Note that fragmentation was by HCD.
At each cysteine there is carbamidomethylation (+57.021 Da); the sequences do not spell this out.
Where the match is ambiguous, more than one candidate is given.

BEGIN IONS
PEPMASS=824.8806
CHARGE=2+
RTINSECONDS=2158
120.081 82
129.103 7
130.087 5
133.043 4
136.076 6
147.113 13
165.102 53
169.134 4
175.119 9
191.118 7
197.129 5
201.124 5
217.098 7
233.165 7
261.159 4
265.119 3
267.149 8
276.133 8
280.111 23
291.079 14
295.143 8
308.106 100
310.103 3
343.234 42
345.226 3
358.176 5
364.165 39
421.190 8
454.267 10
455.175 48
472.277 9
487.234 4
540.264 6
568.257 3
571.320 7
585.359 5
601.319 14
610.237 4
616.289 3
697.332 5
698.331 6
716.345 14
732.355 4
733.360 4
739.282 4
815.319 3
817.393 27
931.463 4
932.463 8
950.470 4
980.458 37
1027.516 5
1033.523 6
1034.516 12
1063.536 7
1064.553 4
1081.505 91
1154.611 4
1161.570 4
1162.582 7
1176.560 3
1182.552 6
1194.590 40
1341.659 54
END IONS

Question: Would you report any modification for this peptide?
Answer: No.

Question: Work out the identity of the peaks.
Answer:
m/z 120.081: imm. F
m/z 129.103: y1-H2O
m/z 130.087: y1-NH3
m/z 133.043: imm. C(cam)
m/z 136.076: imm. Y
m/z 147.113: y1
m/z 169.134: internal PV-CO
m/z 197.129: internal PV
m/z 233.165: internal FI-CO
m/z 261.159: internal FI
m/z 265.119: internal TY
m/z 280.111: a2
m/z 308.106: b2
m/z 343.234: y3
m/z 421.190: internal CFI
m/z 454.267: y4-H2O
m/z 455.175: b3
m/z 472.277: y4
m/z 540.264: a4
m/z 568.257: b4
m/z 601.319: y5
m/z 698.331: y6-H2O
m/z 716.345: y6
m/z 817.393: y7
m/z 980.458: y8
m/z 1081.505: y9
m/z 1194.590: y10
m/z 1341.659: y11

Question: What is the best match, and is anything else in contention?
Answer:
#1 FCFITYTDEEPVK | almost certain